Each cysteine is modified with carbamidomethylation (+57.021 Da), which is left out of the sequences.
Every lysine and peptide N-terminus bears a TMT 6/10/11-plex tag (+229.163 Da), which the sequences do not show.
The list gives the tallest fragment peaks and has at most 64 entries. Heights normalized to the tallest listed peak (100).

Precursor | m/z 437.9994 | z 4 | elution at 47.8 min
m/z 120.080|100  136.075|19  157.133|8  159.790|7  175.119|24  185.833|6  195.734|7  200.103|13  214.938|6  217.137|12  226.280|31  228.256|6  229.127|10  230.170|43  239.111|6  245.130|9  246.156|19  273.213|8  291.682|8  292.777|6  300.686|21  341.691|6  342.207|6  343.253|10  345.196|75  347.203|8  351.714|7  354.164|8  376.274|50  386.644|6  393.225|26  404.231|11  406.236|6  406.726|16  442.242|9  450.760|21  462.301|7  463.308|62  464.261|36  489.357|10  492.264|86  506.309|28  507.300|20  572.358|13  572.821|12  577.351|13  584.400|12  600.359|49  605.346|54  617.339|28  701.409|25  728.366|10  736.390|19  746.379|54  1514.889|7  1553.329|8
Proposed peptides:
1) DFLMLAQTHSK (prob. 0.99)
Modifications: only the fixed ones; Molecular formula: C73[13C]8H131N17[15N]2O21S; Share of listed intensity explained: 62%; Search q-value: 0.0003; Protein: Oxysterol-binding protein 1 (OSBP, P22059); Organism: Homo sapiens
Annotated peaks: 120.08 immonium F, 200.10 int. AQ, 217.14 int. LM-CO, 230.17 intact tag, 239.11 int. TH, 245.13 int. LM, 291.68 y3-H2O++, 300.69 y3++, 342.21 y4-H2O++, 345.20 b1, 376.27 y1, 406.24 y5-H2O++, 406.73 y5-NH3++, 442.24 y6-NH3++, 450.76 y6++, 463.31 y2, 492.26 b2, 507.30 y7++, 572.82 y8++, 577.35 a3, 600.36 y3, 605.35 b3, 701.41 y4, 736.39 b4

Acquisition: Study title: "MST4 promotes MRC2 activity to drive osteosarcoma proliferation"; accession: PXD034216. The origin of the sample is Homo sapiens. Recorded for this sample: strain: SaOS-2; material: osteosarcoma cells; tmt mix: MST4 overexpression and empty vector control, three replicates each. Protease used: trypsin. Which instrument and fragmentation? Orbitrap Fusion and HCD.